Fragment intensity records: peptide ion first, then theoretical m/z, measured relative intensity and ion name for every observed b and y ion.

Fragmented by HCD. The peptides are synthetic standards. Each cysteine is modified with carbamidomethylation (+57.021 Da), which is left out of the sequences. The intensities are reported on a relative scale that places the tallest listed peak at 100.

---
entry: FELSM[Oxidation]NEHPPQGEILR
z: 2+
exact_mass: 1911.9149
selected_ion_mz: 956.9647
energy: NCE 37
peaks:
  175.119: 10.00  # y1
  277.118: 17.00  # b2
  288.203: 2.00  # y2
  390.202: 3.00  # b3
  401.287: 4.00  # y3
  455.261: 8.00  # y8++
  477.234: 1.00  # b4
  523.791: 2.00  # y9++
  587.351: 4.00  # y5
  715.410: 2.00  # y6
  812.462: 17.00  # y7
  867.355: 1.00  # b7
  909.515: 100.00  # y8
  1004.414: 2.00  # b8
  1046.574: 14.00  # y9
  1175.617: 4.00  # y10
  1289.660: 4.00  # y11

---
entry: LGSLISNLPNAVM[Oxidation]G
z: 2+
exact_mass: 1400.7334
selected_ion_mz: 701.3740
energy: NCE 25
peaks:
  223.075: 100.00  # y2
  258.145: 5.00  # b3
  322.143: 17.00  # y3
  371.229: 13.00  # b4
  393.180: 3.00  # y4
  484.313: 15.00  # b5
  507.223: 2.00  # y5
  571.345: 3.00  # b6
  604.276: 68.02  # y6
  685.388: 9.00  # b7
  717.360: 11.00  # y7
  798.472: 25.00  # b8
  831.403: 2.00  # y8
  895.525: 1.00  # b9
  918.435: 12.00  # y9
  1009.568: 6.00  # b10
  1031.519: 3.00  # y10
  1080.605: 18.01  # b11
  1179.673: 28.00  # b12

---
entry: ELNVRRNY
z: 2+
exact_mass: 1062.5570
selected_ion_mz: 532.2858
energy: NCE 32
peaks:
  182.081: 10.10  # y1
  243.134: 19.19  # b2
  296.124: 4.04  # y2
  354.201: 8.08  # y5++
  357.177: 13.13  # b3
  384.727: 41.41  # b6++
  411.222: 13.13  # y6++
  441.749: 73.73  # b7++
  452.225: 18.18  # y3
  467.764: 100.00  # y7++
  612.346: 7.07  # b5
  821.438: 3.03  # y6

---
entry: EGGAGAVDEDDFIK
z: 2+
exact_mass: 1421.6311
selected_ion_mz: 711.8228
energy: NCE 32
peaks:
  147.113: 17.44  # y1
  187.071: 16.28  # b2
  244.093: 29.08  # b3
  260.197: 12.79  # y2
  315.130: 6.98  # b4
  372.151: 4.65  # b5
  407.265: 20.94  # y3
  443.188: 10.47  # b6
  490.732: 2.33  # y8++
  522.292: 19.76  # y4
  542.257: 2.33  # b7
  637.319: 16.28  # y5
  766.362: 27.91  # y6
  881.389: 100.00  # y7
  980.457: 81.40  # y8
  1051.494: 27.91  # y9
  1108.516: 60.45  # y10
  1179.553: 6.98  # y11
  1236.574: 4.65  # y12
  1293.596: 2.33  # y13

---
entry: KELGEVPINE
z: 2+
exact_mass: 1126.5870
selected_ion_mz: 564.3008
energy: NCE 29
peaks:
  148.060: 24.00  # y1
  258.145: 4.00  # b2
  262.103: 68.99  # y2
  328.684: 2.00  # b6++
  371.229: 7.00  # b3
  375.187: 3.00  # y3
  377.211: 18.99  # b7++
  472.240: 45.00  # y4
  490.774: 2.00  # b9++
  557.293: 14.00  # b5
  571.309: 7.00  # y5
  656.361: 100.00  # b6
  753.414: 6.00  # b7
  866.498: 45.00  # b8
  980.541: 8.00  # b9

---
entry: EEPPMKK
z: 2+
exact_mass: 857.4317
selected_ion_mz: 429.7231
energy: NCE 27
peaks:
  147.113: 12.00  # y1
  259.092: 18.99  # b2
  275.208: 7.00  # y2
  300.681: 100.00  # y5++
  406.248: 5.00  # y3
  503.301: 34.01  # y4
  600.354: 100.00  # y5
  712.333: 2.00  # b6

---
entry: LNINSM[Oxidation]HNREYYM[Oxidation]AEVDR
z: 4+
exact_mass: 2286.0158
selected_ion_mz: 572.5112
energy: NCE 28
peaks:
  175.119: 20.62  # y1
  228.134: 55.66  # b2
  290.146: 8.25  # y2
  341.218: 3.09  # b3
  368.668: 5.15  # y6++
  389.214: 37.11  # y3
  517.905: 3.09  # b12+++
  518.257: 31.96  # y4
  566.917: 8.25  # b13+++
  589.294: 56.69  # y5
  590.596: 6.19  # b14+++
  611.595: 13.40  # y14+++
  613.291: 3.09  # b10++
  649.609: 47.41  # y15+++
  666.633: 19.59  # b16+++
  674.304: 4.12  # y10++
  687.304: 100.00  # y16+++
  694.822: 14.43  # b11++
  704.975: 9.28  # b17+++
  725.318: 91.75  # y17+++
  731.325: 9.28  # y11++
  736.329: 16.49  # y6
  776.354: 25.78  # b12++
  799.854: 13.40  # y12++
  849.872: 12.37  # b13++
  873.372: 2.06  # y13++
  885.390: 11.34  # b14++
  899.393: 4.12  # y7
  916.888: 9.28  # y14++
  949.912: 3.09  # b15++
  973.910: 20.62  # y15++

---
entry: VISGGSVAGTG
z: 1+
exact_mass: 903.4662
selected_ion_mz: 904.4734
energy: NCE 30
peaks:
  177.087: 7.14  # y2
  213.160: 32.86  # b2
  234.108: 18.57  # y3
  300.192: 22.85  # b3
  305.146: 17.14  # y4
  357.213: 14.28  # b4
  404.214: 18.57  # y5
  414.235: 34.28  # b5
  501.267: 100.00  # b6
  600.335: 45.70  # b7
  671.372: 47.14  # b8
  692.321: 25.71  # y9
  728.394: 8.57  # b9
  829.441: 20.00  # b10

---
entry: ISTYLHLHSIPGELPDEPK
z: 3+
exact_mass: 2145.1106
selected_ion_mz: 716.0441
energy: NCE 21
peaks:
  244.166: 1.00  # y2
  491.248: 14.00  # y9++
  526.780: 3.00  # b9++
  583.322: 8.00  # b10++
  585.288: 1.00  # y5
  698.372: 1.00  # y6
  716.378: 100.00  # y13++
  981.489: 10.00  # y9
  1017.021: 2.00  # y18++
  1165.636: 3.00  # b10